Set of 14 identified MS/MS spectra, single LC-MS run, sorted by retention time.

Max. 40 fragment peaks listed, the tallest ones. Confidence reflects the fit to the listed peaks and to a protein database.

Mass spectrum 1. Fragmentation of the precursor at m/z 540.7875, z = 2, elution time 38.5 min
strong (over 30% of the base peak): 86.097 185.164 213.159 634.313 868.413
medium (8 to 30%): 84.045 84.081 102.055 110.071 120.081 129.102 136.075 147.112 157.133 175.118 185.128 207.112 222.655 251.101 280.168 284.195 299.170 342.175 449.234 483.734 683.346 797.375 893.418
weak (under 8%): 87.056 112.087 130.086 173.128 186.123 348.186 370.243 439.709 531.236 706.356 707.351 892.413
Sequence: VLAYGQTGSGK (confident, 99%)
Theoretical neutral mass: 1079.5611 Da | Matched intensity: 70% | Measured neutral mass: 1079.560 Da | Residues the ladder does not order: V1-L2, G5-Q6, G8-G10
Marked peaks:
y1+: 147.112
y4+: 348.186
y5+: 449.234
y7+: 634.313
y8+: 797.375
y9+: 868.413
b2+: 213.159
b3+: 284.195
y1-H2O+: 129.102
y1-NH3+: 130.086
y2-H2O+: 186.123
a2+: 185.164
internal-LA-CO: 157.133
internal-LA: 185.128
immonium Q-NH3: 84.045
immonium K-NH3: 84.081
immonium L/I: 86.097
immonium Y: 136.075

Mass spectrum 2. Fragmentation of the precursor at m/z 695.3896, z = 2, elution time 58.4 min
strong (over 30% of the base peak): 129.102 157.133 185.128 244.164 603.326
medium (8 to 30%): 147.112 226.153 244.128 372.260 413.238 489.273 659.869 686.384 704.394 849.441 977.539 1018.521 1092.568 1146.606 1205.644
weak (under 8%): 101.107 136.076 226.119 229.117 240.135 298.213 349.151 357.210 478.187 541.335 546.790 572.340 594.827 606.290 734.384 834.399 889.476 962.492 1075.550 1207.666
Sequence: ALLDKYNAEKPK (confident, 99%)
Theoretical neutral mass: 1388.7664 Da | Matched intensity: 94% | Measured neutral mass: 1388.765 Da | Residues the ladder does not order: none
Marked peaks:
y1+: 147.112
y2+: 244.164
y3+: 372.260
y5+: 572.340
y6+: 686.384
y7+: 849.441
y8+: 977.539
y8++: 489.273
y9+: 1092.568
y9++: 546.790
y10+: 1205.644
y10++: 603.326
y11++: 659.869
b2+: 185.128
b3+: 298.213
b4+: 413.238
b5+: 541.335
b6+: 704.394
b8+: 889.476
b9+: 1018.521
b10+: 1146.606
y1-H2O+: 129.102
y2-H2O+: 226.153
y9-NH3+: 1075.550
a2+: 157.133
internal-LD: 229.117
internal-DK: 244.128
internal-YNA: 349.151
internal-LDK: 357.210
immonium K: 101.107
immonium Y: 136.076

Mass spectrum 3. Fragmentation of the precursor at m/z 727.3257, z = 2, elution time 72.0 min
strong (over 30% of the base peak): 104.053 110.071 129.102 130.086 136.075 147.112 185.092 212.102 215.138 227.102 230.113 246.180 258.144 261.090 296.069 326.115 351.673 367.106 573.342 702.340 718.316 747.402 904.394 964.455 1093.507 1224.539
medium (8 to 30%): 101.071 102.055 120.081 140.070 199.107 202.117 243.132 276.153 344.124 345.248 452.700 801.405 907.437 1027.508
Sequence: QTMEGC(cam)SSPMVVK (confident, 99%)
Theoretical neutral mass: 1452.6411 Da | Matched intensity: 59% | Measured neutral mass: 1452.637 Da | Residues the ladder does not order: Q1-T2, P9-M10
Marked peaks:
y1+: 147.112
y2+: 246.180
y3+: 345.248
y5+: 573.342
y7+: 747.402
y8+: 907.437
y9+: 964.455
y10+: 1093.507
y11+: 1224.539
b2+: 230.113
y1-H2O+: 129.102
y1-NH3+: 130.086
b2-H2O+: 212.102
b3-NH3+: 344.124
a1+: 101.071
a2+: 202.117
precursor-H2O++: 718.316
internal-SP: 185.092
internal-ME: 261.090
immonium E: 102.055
immonium M: 104.053

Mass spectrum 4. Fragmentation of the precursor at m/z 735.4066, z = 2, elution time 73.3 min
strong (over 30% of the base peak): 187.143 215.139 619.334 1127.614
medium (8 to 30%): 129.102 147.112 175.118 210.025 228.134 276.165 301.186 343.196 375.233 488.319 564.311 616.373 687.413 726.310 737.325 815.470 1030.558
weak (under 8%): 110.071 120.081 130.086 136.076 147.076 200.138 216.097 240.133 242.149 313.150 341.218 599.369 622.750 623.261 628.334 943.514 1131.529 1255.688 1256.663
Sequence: TIQPSQQAQIVTR (confident, 99%)
Theoretical neutral mass: 1468.7998 Da | Matched intensity: 72% | Measured neutral mass: 1468.799 Da | Residues the ladder does not order: T1-I2, S5-Q6
Marked peaks:
y1+: 175.118
y2+: 276.165
y3+: 375.233
y4+: 488.319
y5+: 616.373
y6+: 687.413
y7+: 815.470
y9+: 1030.558
y10+: 1127.614
y10++: 564.311
y11++: 628.334
b2+: 215.139
b3+: 343.196
y11-H2O++: 619.334
a2+: 187.143
internal-SQ: 216.097
internal-IQ: 242.149
internal-QPS: 313.150
internal-QIV: 341.218

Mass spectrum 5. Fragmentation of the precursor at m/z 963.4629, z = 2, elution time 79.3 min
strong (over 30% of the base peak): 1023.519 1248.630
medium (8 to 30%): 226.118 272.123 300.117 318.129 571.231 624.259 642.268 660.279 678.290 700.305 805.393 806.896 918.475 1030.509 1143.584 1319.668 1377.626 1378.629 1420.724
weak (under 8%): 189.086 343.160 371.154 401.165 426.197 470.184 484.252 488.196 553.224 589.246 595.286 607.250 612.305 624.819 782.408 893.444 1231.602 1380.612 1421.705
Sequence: STTSETAPQPGSAVQGAHIS (fairly confident, 90%)
Theoretical neutral mass: 1924.9126 Da | Matched intensity: 61% | Measured neutral mass: 1924.911 Da | Residues the ladder does not order: S1-T2, T3-E5, P8-Q9, P10-S12, A13-V14, G16-S20
Marked peaks:
y5+: 484.252
y6+: 612.305
y8+: 782.408
y11+: 1023.519
y13+: 1248.630
y13++: 624.819
y14+: 1319.668
y15+: 1420.724
b2+: 189.086
b6+: 607.250
b7+: 678.290
y6-NH3+: 595.286
y13-NH3+: 1231.602
b3-H2O+: 272.123
b5-H2O+: 488.196
b6-H2O+: 589.246
b7-H2O+: 660.279
internal-PQ: 226.118
internal-TSE-H2O: 300.117
internal-TSE: 318.129

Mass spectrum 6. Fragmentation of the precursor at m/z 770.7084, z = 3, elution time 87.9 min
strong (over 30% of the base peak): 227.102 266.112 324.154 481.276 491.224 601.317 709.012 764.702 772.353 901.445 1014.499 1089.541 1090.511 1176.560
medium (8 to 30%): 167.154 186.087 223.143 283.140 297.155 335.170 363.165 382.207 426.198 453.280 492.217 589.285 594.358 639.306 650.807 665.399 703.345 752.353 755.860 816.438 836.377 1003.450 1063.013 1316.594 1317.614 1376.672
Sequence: QGPPEPAQESLSGSESKPKDEL (fairly confident, 90%)
Theoretical neutral mass: 2309.1023 Da | Matched intensity: 63% | Measured neutral mass: 2309.103 Da | Residues the ladder does not order: Q1-G2, P4-E5, P6-E9, S10-L11, G13-E15, S16-K17, P18-L22
Marked peaks:
y5+: 601.317
y7+: 816.438
y10+: 1089.541
y11+: 1176.560
y13+: 1376.672
y17++: 901.445
y19++: 1014.499
y20++: 1063.013
y20+++: 709.012
b2+: 186.087
b3+: 283.140
b3-NH3+: 266.112
b4-NH3+: 363.165
b5-H2O+: 491.224
b10-H2O+: 1003.450
precursor-H2O+++: 764.702
internal-PE: 227.102
internal-PAQ: 297.155
internal-PPE: 324.154
internal-EPAQ: 426.198

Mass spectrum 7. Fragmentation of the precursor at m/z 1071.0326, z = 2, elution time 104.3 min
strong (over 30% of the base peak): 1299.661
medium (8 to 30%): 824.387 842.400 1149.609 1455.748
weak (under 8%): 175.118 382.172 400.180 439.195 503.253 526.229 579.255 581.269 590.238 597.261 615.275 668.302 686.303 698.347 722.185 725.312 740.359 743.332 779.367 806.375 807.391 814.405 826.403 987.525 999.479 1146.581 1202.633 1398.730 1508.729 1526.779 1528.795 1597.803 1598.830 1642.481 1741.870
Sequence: SGPSAGSAAGVPGGTGGLSAVSSGPR (fairly confident, 90%)
Theoretical neutral mass: 2140.0509 Da | Matched intensity: 77% | Measured neutral mass: 2140.051 Da | Residues the ladder does not order: S1-A5, G6-S7, G13-T15, G16-V21, S22-P25
Marked peaks:
y1+: 175.118
y5+: 503.253
y11+: 987.525
y14+: 1202.633
y15+: 1299.661
y16+: 1398.730
y17+: 1455.748
y18+: 1526.779
y19+: 1597.803
y21+: 1741.870
b5+: 400.180
b8+: 615.275
b9+: 686.303
b10+: 743.332
b11+: 842.400
b5-H2O+: 382.172
b6-H2O+: 439.195
b7-H2O+: 526.229
b8-H2O+: 597.261
b9-H2O+: 668.302
b10-H2O+: 725.312
b11-H2O+: 824.387
a11+: 814.405

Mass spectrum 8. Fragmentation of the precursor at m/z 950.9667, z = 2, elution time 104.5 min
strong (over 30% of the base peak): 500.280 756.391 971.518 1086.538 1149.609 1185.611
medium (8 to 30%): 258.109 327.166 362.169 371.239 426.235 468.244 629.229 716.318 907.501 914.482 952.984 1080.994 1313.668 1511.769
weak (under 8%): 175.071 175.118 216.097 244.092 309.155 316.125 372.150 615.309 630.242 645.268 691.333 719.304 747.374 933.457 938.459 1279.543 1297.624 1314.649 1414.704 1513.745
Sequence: SSTNPTQVN(deam)GSVIDEPVR (confident, 99%)
Theoretical neutral mass: 1899.9174 Da | Matched intensity: 65% | Measured neutral mass: 1899.919 Da | Residues the ladder does not order: T3-N4, S11-I13, P16-V17
Marked peaks:
y1+: 175.118
y3+: 371.239
y4+: 500.280
y5+: 615.309
y8+: 914.482
y9+: 971.518
y10+: 1086.538
y11+: 1185.611
y12+: 1313.668
y13+: 1414.704
y14+: 1511.769
y14++: 756.391
b2+: 175.071
b7+: 716.318
y14-H2O++: 747.374
b3-H2O+: 258.109
b4-H2O+: 372.150
internal-TN: 216.097
internal-PTQ-H2O: 309.155
internal-PTQ: 327.166
internal-PTQV: 426.235

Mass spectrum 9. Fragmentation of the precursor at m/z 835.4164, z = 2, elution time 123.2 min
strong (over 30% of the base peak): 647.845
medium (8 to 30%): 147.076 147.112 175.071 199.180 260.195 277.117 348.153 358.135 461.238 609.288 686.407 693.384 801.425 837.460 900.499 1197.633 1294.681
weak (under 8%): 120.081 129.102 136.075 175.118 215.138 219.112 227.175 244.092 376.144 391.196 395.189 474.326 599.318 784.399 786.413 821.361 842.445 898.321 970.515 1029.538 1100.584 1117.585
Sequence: SSSNPPAEVDPDTILK (confident, 99%)
Theoretical neutral mass: 1668.8206 Da | Matched intensity: 70% | Measured neutral mass: 1668.818 Da | Residues the ladder does not order: S3-N4, P11-D12, T13-I14
Marked peaks:
y1+: 147.112
y2+: 260.195
y4+: 474.326
y6+: 686.407
y7+: 801.425
y8+: 900.499
y9+: 1029.538
y10+: 1100.584
y11+: 1197.633
y11++: 599.318
y12+: 1294.681
y12++: 647.845
b2+: 175.071
b4+: 376.144
y1-H2O+: 129.102
y7-NH3+: 784.399
b3-H2O+: 244.092
b4-H2O+: 358.135
a2+: 147.076
internal-IL-CO: 199.180
internal-TI: 215.138
internal-IL: 227.175
internal-PPAE: 395.189
internal-PPAEVD: 609.288

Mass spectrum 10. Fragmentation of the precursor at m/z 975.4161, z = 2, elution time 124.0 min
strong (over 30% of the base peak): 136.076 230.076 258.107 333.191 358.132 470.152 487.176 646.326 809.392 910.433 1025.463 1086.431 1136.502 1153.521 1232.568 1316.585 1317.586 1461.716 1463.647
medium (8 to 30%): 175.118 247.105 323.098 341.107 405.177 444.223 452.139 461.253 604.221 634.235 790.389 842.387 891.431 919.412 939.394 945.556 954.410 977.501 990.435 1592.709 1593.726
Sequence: DNQEFYQDTYGQQWK (confident, 99%)
Theoretical neutral mass: 1948.8228 Da | Matched intensity: 68% | Measured neutral mass: 1948.818 Da | Residues the ladder does not order: D1-N2, G11-Q12, W14-K15
Marked peaks:
y2+: 333.191
y3+: 461.253
y5+: 646.326
y6+: 809.392
y7+: 910.433
y8+: 1025.463
y9+: 1153.521
y10+: 1316.585
y11+: 1463.647
y12+: 1592.709
b2+: 230.076
b3+: 358.132
b4+: 487.176
b5+: 634.235
y3-NH3+: 444.223
y9-NH3+: 1136.502
b3-NH3+: 341.107
b4-NH3+: 470.152
internal-QE: 258.107
internal-QEF: 405.177
immonium Y: 136.076
y10+ 13C: 1317.586

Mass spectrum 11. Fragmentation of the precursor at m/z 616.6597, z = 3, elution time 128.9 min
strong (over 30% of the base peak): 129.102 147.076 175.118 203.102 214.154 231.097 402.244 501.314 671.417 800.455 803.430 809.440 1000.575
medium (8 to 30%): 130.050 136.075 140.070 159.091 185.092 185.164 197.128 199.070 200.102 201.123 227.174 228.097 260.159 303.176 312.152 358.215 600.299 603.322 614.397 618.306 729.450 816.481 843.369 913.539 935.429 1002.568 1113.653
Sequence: TESSSDKLSLEGIVVQR (confident, 99%)
Theoretical neutral mass: 1846.9636 Da | Matched intensity: 55% | Measured neutral mass: 1846.957 Da | Residues the ladder does not order: T1-E2, S3-K7
Marked peaks:
y1+: 175.118
y2+: 303.176
y3+: 402.244
y4+: 501.314
y5+: 614.397
y6+: 671.417
y7+: 800.455
y8+: 913.539
y9+: 1000.575
y10+: 1113.653
y15++: 809.440
b2+: 231.097
b9+: 935.429
a2+: 203.102
internal-LS: 201.123

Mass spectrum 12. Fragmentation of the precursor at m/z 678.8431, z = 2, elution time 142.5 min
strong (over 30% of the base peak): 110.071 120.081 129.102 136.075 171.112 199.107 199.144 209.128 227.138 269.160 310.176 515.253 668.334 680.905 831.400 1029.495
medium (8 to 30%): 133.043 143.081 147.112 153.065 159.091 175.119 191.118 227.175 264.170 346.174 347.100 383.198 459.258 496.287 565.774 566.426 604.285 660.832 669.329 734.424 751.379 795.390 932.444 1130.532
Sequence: (ac)-LATPTYGDLNHL (confident, 99%)
Theoretical neutral mass: 1355.6721 Da | Matched intensity: 59% | Measured neutral mass: 1355.672 Da | Residues the ladder does not order: L1-A2, G7-D8, H11-L12
Marked peaks:
y2+: 269.160
y3+: 383.198
y4+: 496.287
y6+: 668.334
y7+: 831.400
y8+: 932.444
y9+: 1029.495
y9++: 515.253
y10+: 1130.532
y10++: 565.774
b2+: 227.138
b2-H2O+: 209.128
b3-H2O+: 310.176
b11-H2O++: 604.285
a2+: 199.144
internal-TP-CO: 171.112
internal-TP: 199.107
immonium H: 110.071
immonium Y: 136.075

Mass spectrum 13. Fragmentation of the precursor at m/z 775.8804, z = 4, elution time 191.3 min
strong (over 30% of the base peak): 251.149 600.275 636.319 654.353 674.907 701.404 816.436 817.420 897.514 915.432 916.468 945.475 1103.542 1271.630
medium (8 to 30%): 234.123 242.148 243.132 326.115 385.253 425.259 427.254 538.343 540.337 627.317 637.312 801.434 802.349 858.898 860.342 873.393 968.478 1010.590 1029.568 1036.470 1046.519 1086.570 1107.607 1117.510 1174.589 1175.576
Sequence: LHSFDPFADASKGDDLLPAGTEDYIHIR (confident, 99%)
Theoretical neutral mass: 3099.4938 Da | Matched intensity: 49% | Measured neutral mass: 3099.492 Da | Residues the ladder does not order: L1-H2, S3-D5, P6-A8, D9-D15, H26-R28
Marked peaks:
y3+: 425.259
y4+: 538.343
y5+: 701.404
y6+: 816.436
y7+: 945.475
y8+: 1046.519
y9+: 1103.542
y10+: 1174.589
y11+: 1271.630
y11++: 636.319
b2+: 251.149
b5+: 600.275
b8+: 915.432
b15++: 802.349
b16++: 858.898
y11-H2O++: 627.317
b4-H2O++: 234.123

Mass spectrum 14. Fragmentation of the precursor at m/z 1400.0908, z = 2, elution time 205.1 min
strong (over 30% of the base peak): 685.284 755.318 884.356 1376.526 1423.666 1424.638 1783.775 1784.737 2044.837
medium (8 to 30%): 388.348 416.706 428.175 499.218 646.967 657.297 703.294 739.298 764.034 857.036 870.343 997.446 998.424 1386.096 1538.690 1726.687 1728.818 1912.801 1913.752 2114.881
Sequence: APSENWAMEGGMDPESLLEGDDGKTY (fairly confident, 90%)
Theoretical neutral mass: 2798.1687 Da | Matched intensity: 69% | Measured neutral mass: 2798.167 Da | Residues the ladder does not order: A1-N5, A7-M8, G10-M12, P14-L17, G20-Y26
Marked peaks:
y7+: 755.318
y8+: 884.356
y9+: 997.446
y13+: 1423.666
y14+: 1538.690
y17+: 1783.775
y18+: 1912.801
y20+: 2114.881
b5+: 499.218
b6+: 685.284
b13+: 1376.526
b19+: 2044.837
b7-NH3+: 739.298
b8-NH3+: 870.343
b17-H2O+: 1784.737
a6+: 657.297
internal-PSEN: 428.175

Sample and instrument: The material is from Homo sapiens. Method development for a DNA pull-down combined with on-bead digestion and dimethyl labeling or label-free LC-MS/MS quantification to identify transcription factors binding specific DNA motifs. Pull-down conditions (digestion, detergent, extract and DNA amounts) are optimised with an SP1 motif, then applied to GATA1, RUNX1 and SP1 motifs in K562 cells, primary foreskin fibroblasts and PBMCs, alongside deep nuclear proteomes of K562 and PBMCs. Sample details: strain: K562; treatment: none (nuclear proteome); extract: nuclear extract, FASP digest; method: label-free, UPS2 spike-in. For these spectra the fragmentation method was HCD.